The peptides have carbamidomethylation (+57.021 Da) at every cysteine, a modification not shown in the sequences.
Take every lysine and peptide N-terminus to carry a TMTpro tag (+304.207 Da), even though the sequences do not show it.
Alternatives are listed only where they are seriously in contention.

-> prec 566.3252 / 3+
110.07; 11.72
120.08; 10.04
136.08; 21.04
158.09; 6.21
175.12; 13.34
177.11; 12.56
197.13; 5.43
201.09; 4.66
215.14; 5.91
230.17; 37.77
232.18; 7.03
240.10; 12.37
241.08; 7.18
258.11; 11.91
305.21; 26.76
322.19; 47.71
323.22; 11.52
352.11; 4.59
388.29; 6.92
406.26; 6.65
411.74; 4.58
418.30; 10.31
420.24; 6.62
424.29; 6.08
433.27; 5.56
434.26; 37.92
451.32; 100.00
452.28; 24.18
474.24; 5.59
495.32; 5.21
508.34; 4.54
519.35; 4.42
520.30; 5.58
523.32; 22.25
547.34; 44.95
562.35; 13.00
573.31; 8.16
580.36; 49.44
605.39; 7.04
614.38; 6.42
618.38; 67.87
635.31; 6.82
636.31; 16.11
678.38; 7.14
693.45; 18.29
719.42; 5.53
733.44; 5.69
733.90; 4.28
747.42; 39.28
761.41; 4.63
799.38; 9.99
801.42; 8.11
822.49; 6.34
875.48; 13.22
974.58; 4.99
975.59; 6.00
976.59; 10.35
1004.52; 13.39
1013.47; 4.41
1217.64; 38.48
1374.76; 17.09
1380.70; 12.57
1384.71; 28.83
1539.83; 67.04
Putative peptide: ELAEQELEK
Confidence: high
Elemental formula: C62[13C]14H127N13[15N]4O25; Monoisotopic mass: 1695.9540 Da; Backbone bonds with an ion: 8 of 8; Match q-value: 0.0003; From protein: Plectin (Plec, Q9QXS1); Location: 1833-1841; Species: Mus musculus; Precursor neutral mass: 1695.954 Da
Assigned peaks:
m/z 305.21: intact tag
m/z 406.26: a1
m/z 434.26: b1
m/z 451.32: y1
m/z 519.35: a2
m/z 547.34: b2
m/z 562.35: y2-H2O
m/z 580.36: y2
m/z 618.38: b3
m/z 693.45: y3
m/z 719.42: a4
m/z 747.42: b4
m/z 822.49: y4
m/z 875.48: b5
m/z 1004.52: b6
Looks chimeric with: SEDYVDIVQGNR (3+), giving y1 175.12, y4 474.24, y5 573.31, b3 636.31, b4 799.38, y7 801.42, b6 1013.47

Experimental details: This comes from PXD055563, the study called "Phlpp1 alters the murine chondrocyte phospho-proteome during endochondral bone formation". Taxonomy: Mus musculus. Sample conditions: material: chondrocytes; extract: total protein (unenriched); fraction: 02. Protease for the digest: trypsin. Instrument used: Orbitrap Fusion Lumos.